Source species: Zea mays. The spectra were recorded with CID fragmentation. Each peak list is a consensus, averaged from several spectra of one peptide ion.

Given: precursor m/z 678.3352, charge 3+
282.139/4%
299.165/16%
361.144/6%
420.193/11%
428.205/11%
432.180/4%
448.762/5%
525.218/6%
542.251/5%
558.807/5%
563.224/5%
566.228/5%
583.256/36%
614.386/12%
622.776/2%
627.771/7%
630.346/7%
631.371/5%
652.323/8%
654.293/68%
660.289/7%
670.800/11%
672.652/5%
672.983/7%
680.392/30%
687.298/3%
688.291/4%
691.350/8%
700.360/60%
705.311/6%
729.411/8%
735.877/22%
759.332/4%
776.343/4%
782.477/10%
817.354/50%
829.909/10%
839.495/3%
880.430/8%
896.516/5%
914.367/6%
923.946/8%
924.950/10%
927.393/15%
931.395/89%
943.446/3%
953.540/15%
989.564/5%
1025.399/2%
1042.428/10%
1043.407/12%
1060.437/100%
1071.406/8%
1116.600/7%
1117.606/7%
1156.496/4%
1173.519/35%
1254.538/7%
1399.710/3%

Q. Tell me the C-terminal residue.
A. Arginine, i.e. R.

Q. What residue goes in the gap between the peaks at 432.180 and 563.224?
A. Subtraction gives 131.044, which matches the residue mass of methionine (M) (131.040).

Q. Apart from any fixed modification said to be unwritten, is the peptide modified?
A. None to report.

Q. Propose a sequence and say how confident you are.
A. WSTGMAPGEYGGGPATIKPR
Confidence: high, 99%
Next best: none

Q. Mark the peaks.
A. y(5) at 614.39, y(7) at 782.48, y(8) at 839.50, y(9) at 896.52, y(9)^2 at 448.76, y(10) at 953.54, y(11) at 1116.60, y(11)^2 at 558.81, y(14) at 1399.71, y(14)^2 at 700.36, y(15)^2 at 735.88, y(17)^2 at 829.91, y(18)^2 at 880.43, y(19)^2 at 923.95, b(4) at 432.18, b(5) at 563.22, y(14)-18^2 at 691.35, precursor-17^3 at 672.65, int. TGMA at 361.14, precursor-17^3 M+1 at 672.98, y(11) M+1 at 1117.61

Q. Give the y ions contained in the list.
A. y5, y7, y8, y9, y10, y11, y14, y15, y17, y18 and y19.

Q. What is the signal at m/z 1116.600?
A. The signal at m/z 1116.600 is annotated y(11): the last 11 residues (YGGGPATIKPR), charge 1+.